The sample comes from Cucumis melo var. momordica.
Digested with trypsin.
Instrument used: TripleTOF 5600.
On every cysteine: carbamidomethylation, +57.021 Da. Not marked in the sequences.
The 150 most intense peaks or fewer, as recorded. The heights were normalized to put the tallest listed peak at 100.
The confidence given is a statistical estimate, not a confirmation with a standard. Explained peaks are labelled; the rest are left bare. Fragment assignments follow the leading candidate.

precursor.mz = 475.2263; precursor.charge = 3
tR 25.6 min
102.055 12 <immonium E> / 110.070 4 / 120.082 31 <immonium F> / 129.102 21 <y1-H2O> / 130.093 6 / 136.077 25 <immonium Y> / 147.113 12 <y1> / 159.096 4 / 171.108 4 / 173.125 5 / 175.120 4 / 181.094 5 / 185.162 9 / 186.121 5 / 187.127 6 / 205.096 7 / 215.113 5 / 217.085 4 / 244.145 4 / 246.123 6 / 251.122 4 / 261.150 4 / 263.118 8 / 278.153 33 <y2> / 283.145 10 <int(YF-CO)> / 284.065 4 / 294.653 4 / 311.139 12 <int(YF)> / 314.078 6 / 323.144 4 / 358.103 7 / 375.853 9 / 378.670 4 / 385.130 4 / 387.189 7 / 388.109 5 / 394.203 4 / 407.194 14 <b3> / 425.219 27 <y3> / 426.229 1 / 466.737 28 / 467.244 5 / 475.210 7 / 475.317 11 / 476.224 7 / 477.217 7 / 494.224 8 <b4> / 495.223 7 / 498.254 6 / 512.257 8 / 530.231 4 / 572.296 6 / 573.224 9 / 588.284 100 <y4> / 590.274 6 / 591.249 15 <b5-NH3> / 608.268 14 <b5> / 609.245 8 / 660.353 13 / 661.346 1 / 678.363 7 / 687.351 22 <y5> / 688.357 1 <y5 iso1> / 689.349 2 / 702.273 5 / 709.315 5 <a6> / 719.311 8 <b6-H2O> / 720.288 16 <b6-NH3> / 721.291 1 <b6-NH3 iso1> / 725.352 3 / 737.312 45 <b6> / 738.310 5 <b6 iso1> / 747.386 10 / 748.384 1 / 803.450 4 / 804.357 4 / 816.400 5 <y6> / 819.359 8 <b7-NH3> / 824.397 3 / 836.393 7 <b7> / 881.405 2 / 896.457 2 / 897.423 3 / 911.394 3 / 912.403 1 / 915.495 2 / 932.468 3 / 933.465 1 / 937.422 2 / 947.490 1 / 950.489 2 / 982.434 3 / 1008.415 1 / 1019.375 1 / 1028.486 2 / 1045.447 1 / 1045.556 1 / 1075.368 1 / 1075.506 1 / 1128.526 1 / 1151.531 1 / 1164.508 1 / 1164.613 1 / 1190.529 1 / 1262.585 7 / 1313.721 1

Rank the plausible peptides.
KDYSNEVYFMK
Reliability: 0.99